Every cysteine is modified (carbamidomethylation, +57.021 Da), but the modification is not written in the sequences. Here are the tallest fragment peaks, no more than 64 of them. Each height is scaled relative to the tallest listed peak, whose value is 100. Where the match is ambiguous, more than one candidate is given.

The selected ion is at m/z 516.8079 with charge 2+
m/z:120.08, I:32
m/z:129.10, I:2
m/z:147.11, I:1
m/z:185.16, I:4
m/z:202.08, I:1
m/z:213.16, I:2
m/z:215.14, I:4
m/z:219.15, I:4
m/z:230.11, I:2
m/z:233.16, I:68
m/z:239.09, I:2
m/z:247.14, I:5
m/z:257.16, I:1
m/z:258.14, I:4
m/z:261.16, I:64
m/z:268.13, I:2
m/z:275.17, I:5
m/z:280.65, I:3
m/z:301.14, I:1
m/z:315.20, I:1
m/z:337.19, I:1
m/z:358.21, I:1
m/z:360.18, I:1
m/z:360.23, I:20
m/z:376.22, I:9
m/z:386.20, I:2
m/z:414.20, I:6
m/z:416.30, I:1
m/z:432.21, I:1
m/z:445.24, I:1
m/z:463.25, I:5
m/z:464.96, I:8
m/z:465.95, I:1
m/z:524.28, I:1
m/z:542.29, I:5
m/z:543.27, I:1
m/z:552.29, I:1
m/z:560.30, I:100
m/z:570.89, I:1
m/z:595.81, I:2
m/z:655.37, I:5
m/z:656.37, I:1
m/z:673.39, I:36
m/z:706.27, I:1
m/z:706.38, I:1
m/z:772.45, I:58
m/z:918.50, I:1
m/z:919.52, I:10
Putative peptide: LFVLPSTQK
Certainty: near certain, 99%
Other possibilities: none
Modifications: none | Formula: C49H81N11O13 | Calculated monoisotopic mass: 1031.6015 Da | Explained intensity: 93% | Backbone bonds with an ion: 8 of 8 | Taxon: Homo sapiens | Precursor neutral mass: 1031.601 Da
Peak identities:
147.11,y1
275.17,y2
376.22,y3
463.25,y4
560.30,y5
280.65,y5++
673.39,y6
337.19,y6++
772.45,y7
919.52,y8
261.16,b2
360.23,b3
129.10,y1-H2O
258.14,y2-NH3
358.21,y3-H2O
445.24,y4-H2O
542.29,y5-H2O
543.27,y5-NH3
655.37,y6-H2O
233.16,a2
185.16,internal VL-CO
213.16,internal VL
219.15,internal FV-CO
230.11,internal TQ
247.14,internal FV
414.20,internal PSTQ
120.08,F immonium

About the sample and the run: The specimen is from Homo sapiens. The fragments were produced by HCD.